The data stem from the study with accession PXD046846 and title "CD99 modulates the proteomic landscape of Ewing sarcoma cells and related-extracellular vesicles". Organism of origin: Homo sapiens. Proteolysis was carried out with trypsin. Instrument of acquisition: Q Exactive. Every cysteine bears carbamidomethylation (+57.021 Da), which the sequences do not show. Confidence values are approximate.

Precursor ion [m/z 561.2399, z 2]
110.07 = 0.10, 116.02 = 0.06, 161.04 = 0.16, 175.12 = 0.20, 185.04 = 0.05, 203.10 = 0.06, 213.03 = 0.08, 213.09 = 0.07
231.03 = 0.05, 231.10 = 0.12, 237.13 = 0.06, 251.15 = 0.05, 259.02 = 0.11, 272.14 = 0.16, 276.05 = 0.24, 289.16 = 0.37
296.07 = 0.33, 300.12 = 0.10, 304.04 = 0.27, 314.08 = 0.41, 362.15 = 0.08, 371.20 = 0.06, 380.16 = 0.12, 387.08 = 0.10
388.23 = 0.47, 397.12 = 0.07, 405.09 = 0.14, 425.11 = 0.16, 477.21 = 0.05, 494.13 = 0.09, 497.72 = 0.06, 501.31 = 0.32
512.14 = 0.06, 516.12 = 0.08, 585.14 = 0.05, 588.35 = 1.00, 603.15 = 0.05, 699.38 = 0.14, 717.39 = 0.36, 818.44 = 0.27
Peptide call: unidentified